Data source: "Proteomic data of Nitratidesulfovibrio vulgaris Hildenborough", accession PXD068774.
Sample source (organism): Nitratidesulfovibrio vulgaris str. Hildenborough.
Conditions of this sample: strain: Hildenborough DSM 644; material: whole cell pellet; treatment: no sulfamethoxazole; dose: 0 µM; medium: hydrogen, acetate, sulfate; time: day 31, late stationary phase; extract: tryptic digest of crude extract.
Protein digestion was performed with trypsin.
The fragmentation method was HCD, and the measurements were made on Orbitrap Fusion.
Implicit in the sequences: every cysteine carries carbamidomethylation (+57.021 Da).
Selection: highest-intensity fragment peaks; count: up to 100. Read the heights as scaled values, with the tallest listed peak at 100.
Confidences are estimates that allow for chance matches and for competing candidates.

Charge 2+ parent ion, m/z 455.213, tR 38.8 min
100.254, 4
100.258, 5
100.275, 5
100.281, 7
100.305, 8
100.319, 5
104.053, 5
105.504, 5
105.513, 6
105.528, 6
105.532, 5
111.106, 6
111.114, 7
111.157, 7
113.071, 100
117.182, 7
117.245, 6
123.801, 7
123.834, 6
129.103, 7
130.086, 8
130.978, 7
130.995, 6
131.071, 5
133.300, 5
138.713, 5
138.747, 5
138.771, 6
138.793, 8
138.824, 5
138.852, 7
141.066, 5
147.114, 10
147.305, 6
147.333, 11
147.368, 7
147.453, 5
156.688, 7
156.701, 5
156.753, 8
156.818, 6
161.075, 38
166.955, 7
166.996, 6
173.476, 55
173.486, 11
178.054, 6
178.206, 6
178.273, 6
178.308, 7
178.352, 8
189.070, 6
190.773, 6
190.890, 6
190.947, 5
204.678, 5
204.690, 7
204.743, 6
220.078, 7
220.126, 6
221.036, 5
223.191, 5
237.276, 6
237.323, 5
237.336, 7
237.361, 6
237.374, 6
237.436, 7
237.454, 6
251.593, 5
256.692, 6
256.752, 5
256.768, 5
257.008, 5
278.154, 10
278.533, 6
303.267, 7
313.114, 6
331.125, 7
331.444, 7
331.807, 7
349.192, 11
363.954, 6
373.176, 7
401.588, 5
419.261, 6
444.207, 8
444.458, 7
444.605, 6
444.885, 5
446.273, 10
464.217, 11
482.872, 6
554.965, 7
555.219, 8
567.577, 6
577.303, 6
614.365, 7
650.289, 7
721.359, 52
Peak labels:
104.05: imm. M
129.10: y1-H2O
130.09: y1-NH3
147.11: y1
161.08: a2
189.07: b2
278.15: y2
349.19: y3
464.22: y4
577.30: y5
721.36: y7
Assignment: GMGSIDAMK
Certainty: 0.99
PTMs: none | Elemental formula: C36H64N10O13S2 | Monoisotopic mass: 908.4096 Da | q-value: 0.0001 | From protein: Inosine-5'-monophosphate dehydrogenase (guaB, Q72D85) | Species: Nitratidesulfovibrio vulgaris | Order not shown by the fragments: G1-M2, G3-S4